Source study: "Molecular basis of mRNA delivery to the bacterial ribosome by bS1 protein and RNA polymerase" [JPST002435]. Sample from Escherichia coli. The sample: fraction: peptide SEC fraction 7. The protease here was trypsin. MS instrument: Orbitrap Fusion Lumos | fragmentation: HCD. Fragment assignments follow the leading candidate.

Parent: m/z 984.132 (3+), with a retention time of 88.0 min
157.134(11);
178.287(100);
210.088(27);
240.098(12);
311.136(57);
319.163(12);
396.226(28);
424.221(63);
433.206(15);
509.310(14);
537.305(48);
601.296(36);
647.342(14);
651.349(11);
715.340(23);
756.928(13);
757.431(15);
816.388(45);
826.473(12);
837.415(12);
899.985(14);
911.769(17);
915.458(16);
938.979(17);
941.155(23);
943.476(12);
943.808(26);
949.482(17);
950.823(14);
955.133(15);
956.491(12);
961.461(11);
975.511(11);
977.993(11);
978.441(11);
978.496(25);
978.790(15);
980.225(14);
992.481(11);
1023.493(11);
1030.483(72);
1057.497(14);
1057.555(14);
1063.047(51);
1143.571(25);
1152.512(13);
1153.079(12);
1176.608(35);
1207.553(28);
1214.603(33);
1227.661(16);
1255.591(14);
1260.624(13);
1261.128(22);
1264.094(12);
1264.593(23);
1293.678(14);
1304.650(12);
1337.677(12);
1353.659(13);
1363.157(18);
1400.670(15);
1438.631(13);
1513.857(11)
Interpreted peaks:
m/z 319.16: y3
m/z 433.21: y4
m/z 601.30: y6
m/z 715.34: y7
m/z 816.39: y8
m/z 915.46: y9
m/z 1030.48: y10
m/z 1143.57: y11
m/z 1214.60: y12
m/z 1400.67: y14
m/z 1057.50: y20(2+)
m/z 1207.55: y23(2+)
m/z 1264.09: y24(2+)
m/z 240.10: b2
m/z 311.14: b3
m/z 424.22: b4
m/z 537.31: b5
m/z 651.35: b6
m/z 837.42: b8
m/z 1023.49: b9
m/z 1255.59: y24-NH3(2+)
m/z 396.23: a4
m/z 509.31: a5
m/z 1264.59: y24(2+) iso1
Best candidate: (pyro)-QQALINGEWLDANNGEAIDVTNPANGDK (near certain)
Chemical formula: C125H192N36O47
Monoisotopic mass: 2949.3741 Da
Protein: Succinate-semialdehyde dehydrogenase [NADP(+)] GabD (gabD, P25526)
Position in protein: 11-38
Species: Escherichia coli
Residues whose order the peaks leave open: Q1-Q2, G7-E8, L10-N14, G15-E16, P23-A24, G26-K28